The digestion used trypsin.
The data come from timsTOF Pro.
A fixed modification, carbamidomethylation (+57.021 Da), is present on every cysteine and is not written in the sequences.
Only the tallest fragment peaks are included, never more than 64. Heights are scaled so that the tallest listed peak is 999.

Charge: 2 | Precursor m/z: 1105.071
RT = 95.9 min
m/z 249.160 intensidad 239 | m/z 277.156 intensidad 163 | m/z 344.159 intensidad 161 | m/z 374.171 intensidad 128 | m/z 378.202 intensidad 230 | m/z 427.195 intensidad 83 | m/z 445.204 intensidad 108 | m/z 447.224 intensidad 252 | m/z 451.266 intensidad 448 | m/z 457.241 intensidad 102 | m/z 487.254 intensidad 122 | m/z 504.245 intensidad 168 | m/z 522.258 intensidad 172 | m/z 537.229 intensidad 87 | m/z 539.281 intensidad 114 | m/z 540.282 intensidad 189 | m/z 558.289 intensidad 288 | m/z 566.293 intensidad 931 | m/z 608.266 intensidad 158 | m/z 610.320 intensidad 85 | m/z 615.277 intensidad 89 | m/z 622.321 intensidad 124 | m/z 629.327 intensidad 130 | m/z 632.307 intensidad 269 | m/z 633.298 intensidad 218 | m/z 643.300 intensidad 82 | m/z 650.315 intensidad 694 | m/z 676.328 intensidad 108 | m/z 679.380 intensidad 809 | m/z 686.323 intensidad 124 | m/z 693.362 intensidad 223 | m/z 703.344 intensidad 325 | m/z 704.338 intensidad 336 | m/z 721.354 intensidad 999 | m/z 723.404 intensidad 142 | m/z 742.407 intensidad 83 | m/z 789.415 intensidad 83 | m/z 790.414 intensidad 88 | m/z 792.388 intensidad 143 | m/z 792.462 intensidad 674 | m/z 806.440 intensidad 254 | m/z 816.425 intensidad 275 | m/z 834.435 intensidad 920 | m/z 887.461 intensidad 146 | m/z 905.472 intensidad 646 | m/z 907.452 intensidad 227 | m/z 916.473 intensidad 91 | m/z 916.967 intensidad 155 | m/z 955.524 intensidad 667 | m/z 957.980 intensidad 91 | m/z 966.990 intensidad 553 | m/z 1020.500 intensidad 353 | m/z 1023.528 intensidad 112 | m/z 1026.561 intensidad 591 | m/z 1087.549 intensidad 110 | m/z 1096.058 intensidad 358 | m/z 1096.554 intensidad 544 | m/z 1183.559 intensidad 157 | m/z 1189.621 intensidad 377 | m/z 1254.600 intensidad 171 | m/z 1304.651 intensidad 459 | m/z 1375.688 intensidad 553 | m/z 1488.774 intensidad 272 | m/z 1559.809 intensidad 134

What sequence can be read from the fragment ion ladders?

At charge 2+, a precursor m/z of 1105.071 gives a neutral mass of 2208.127 Da.

y-ion ladder, read starting at the C-terminus, from H2O plus a proton (19.018):
y(n) 451.266: +432.248 = a gap, not read here
y(n) 566.293: +115.027 = D
y(n) 679.380: +113.087 = L/I
y(n) 792.462: +113.082 = L/I
y(n) 955.524: +163.062 = Y
y(n) 1026.561: +71.037 = A
y(n) 1189.621: +163.060 = Y
y(n) 1304.651: +115.030 = D
y(n) 1375.688: +71.037 = A
y(n) 1488.774: +113.086 = L/I
y(n) 1559.809: +71.035 = A
MH+ - last y ion: 649.33 = a gap, not read here

b-ion series, N-terminus onward, starting at 1.007 (a proton):
b2 277.156: +276.149 = perhaps L/I + Y (order unknown)
b3 378.202: +101.046 = T
b5 522.258: +144.056 = perhaps G + S (order unknown)
b6 650.315: +128.057 = Q
b7 721.354: +71.039 = A
b8 834.435: +113.081 = L/I
b9 905.472: +71.037 = A
b10 1020.500: +115.028 = D
b11 1183.559: +163.059 = Y
b12 1254.600: +71.041 = A

These steps get as far as <276.149>T<144.056>QALADYAYLLD<432.248>, leaving the gaps open. L is written for L/I.

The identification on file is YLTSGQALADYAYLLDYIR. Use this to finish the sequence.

Gap 276.149 -> YL (276.147)
Gap 144.056 -> SG (144.053)
Gap 432.248 -> YIR (432.249)
The whole peptide comes to 2208.110 Da, against 2208.127 measured.

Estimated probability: 0.99
Fragment annotation:
ion	m/z
a2+	249.160
b2+	277.156
int(SGQA)	344.159
b3+	378.202
b4-H2O+	447.224
y3+	451.266
b5-H2O+	504.245
b5+	522.258
y4+	566.293
a6+	622.321
b6-H2O+	632.307
b6+	650.315
y5+	679.380
b7-H2O+	703.344
b7+	721.354
y6+	792.462
a8+	806.440
b8-H2O+	816.425
b8+	834.435
b9-H2O+	887.461
b9+	905.472
y16-H2O++	907.452
y16++	916.473
y16++ 13C	916.967
y7+	955.524
y17-H2O++	957.980
y17++	966.990
b10+	1020.500
y18++	1023.528
y8+	1026.561
p-H2O++	1096.058
p-NH3++	1096.554
b11+	1183.559
y9+	1189.621
b12+	1254.600
y10+	1304.651
y11+	1375.688
y12+	1488.774
y13+	1559.809